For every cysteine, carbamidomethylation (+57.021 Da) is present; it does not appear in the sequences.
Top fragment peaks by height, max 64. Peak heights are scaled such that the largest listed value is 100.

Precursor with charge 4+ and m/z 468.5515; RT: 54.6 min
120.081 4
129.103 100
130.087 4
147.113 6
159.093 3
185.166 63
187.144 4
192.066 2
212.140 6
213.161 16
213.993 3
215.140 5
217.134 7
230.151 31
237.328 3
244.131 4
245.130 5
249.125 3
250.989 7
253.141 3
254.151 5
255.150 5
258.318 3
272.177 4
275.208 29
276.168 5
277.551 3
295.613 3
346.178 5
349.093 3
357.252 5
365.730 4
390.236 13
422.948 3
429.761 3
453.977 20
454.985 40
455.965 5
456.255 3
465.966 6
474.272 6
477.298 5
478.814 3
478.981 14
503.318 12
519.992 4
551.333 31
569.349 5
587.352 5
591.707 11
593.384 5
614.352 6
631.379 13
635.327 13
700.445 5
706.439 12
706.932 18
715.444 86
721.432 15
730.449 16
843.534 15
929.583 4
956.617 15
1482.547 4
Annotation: 147.113 = y1 +K, 275.208 = y2 +K, 390.236 = y3 +D, 503.318 = y4 +L, 631.379 = y5 +Q, 730.449 = y6 +V, 365.730 = y6^2+, 843.534 = y7 +I, 956.617 = y8 +L, 478.814 = y8^2+, 593.384 = y10^2+ +TK, 715.444 = y12^2+ +PF, 477.298 = y12^3+, 519.992 = y13^3+ +K, 213.161 = b2 +VI, 129.103 = y1-H2O, 130.087 = y1-NH3, 614.352 = y5-NH3, 706.439 = y12-H2O^2+, 706.932 = y12-NH3^2+, 185.166 = a2, 187.144 = internal IT-CO, 212.140 = internal TK-H2O, 215.140 = internal IT, 217.134 = internal PF-CO, 230.151 = internal TK, 244.131 = internal DK, 245.130 = internal PF, 249.125 = internal FT, 346.178 = internal PFT, 474.272 = internal TKPF, 700.445 = internal PFTKLI, 120.081 = F immonium
Top candidate: VITKPFTKLIVQLDKK 99%
Modifications: none | Molecular formula: C89H155N21O22 | Theoretical neutral mass: 1870.1656 Da | Error: +6.0 ppm | Intensity explained: 69%

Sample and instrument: The sample analysed here came from Homo sapiens. The peptides come from proteins digested with trypsin. The fragments were produced by HCD.